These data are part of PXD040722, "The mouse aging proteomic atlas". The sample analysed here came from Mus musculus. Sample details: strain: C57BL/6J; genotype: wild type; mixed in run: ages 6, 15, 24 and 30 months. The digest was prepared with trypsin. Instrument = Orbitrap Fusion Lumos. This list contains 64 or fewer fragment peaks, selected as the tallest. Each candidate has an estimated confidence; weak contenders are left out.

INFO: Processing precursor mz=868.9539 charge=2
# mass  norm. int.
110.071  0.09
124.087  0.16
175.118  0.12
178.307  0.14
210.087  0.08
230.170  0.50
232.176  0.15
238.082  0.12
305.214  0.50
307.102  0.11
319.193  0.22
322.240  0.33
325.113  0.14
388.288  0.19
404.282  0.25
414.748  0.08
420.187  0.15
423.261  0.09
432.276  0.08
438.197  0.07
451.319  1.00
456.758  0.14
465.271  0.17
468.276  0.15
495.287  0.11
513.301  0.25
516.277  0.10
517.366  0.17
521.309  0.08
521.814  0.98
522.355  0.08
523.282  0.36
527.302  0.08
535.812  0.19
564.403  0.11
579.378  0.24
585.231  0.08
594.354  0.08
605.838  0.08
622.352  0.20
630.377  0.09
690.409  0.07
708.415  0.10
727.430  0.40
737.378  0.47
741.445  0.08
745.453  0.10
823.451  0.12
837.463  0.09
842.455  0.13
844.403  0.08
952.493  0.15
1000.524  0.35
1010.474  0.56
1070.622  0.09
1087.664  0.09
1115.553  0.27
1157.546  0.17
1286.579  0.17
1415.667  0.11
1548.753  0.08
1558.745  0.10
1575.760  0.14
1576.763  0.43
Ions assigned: y(1) +K[+304.2071] 451.32; y(3) +FE 727.43; y(4) +D 842.46; y(6) +GT 1000.52; y(7) +D 1115.55; b(1) +[+304.2071]-W[+31.9898] 523.28; b(2) +V 622.35; b(3) +D 737.38; b(6) +GTD 1010.47; b(7) +F 1157.55; b(8) +E 1286.58; a(1) 495.29; a(2) 594.35; intact tag 305.21
Likeliest peptide: [+304.2071]-W[+31.9898]VDGTDFEK[+304.2071] - probable
Modifications: a TMTpro tag on the N-terminus, dioxidation on W1 and a TMTpro tag on K9 | Mass error: +1.1 ppm | Bonds covered: 7 of 8 | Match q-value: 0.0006 | Organism: Mus musculus | Neutral mass: 1735.893 Da